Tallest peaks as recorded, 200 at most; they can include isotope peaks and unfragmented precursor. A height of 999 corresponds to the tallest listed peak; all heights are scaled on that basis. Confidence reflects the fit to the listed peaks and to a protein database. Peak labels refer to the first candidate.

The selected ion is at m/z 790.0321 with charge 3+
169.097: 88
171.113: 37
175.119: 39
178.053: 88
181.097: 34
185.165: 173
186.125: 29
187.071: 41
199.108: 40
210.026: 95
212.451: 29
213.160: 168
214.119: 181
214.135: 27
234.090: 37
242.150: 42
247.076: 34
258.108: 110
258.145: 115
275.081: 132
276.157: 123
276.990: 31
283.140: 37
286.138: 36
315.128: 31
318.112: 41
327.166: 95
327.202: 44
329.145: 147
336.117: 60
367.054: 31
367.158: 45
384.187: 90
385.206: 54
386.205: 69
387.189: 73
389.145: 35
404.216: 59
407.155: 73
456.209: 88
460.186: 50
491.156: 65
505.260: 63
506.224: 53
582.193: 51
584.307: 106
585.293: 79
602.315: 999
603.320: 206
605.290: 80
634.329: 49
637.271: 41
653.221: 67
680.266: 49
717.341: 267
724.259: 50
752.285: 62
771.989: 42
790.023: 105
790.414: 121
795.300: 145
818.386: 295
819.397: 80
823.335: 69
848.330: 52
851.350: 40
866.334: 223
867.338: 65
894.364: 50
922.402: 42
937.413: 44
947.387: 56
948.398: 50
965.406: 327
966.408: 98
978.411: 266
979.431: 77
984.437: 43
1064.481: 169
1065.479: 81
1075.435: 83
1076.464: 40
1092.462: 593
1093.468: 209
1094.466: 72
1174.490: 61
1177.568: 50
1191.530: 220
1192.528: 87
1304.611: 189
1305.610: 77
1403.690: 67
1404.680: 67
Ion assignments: 276.157 (y2) | 404.216 (y3) | 505.260 (y4) | 602.315 (y5) | 717.341 (y6) | 818.386 (y7) | 978.411 (y8) | 1092.462 (y9) | 1191.530 (y10) | 1304.611 (y11) | 1403.690 (y12) | 214.119 (b3) | 329.145 (b4) | 460.186 (b5) | 680.266 (b7) | 795.300 (b8) | 866.334 (b9) | 965.406 (b10) | 1064.481 (b11) | 1177.568 (b12) | 258.145 (y2-H2O) | 386.205 (y3-H2O) | 387.189 (y3-NH3) | 584.307 (y5-H2O) | 585.293 (y5-NH3) | 1075.435 (y9-NH3) | 1174.490 (y10-NH3) | 848.330 (b9-H2O) | 947.387 (b10-H2O) | 186.125 (a3) | 937.413 (a10) | 171.113 (AV internal) | 181.097 (PT-H2O internal) | 185.165 (VL-CO internal) | 187.071 (AD internal) | 199.108 (PT internal) | 213.160 (VL internal) | 247.076 (DM internal) | 258.108 (QE internal) | 275.081 (NC(+57.02) internal) | 286.138 (DAV internal) | 318.112 (ADM internal) | 327.166 (PTQ internal) | 327.202 (LVN internal) | 336.117 (GYD internal) | 385.206 (DAVV internal) | 407.155 (GYDA internal) | 456.209 (PTQE internal) | 491.156 (NC(+57.02)TD internal) | 603.320 (y5 M+1) | 867.338 (b9 M+1) | 948.398 (b10-H2O M+1) | 966.408 (b10 M+1) | 1065.479 (b11 M+1) | 1093.468 (y9 M+1) | 1094.466 (y9 M+2) | 1192.528 (y10 M+1) | 1305.610 (y11 M+1)
Sequence: AAADMGYDAVVLVNC(+57.02)TDPTQEK
Estimated probability: 0.99
Modified residues: carbamidomethylation on C15 | Chemical formula: C99H158N26O37S2 | Theoretical neutral mass: 2367.0723 Da | Precursor mass error: +0.9 ppm | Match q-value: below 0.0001 | Species: Leishmania tarentolae | Stretches of unproven order: G6-Y7, E21-K22

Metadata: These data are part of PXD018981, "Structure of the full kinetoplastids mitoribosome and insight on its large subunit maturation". The study's record names Leishmania tarentolae and Trypanosoma cruzi cruzi. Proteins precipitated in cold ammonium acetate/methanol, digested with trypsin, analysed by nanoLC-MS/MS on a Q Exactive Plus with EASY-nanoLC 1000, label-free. The digest was prepared with trypsin. Fragmentation by HCD.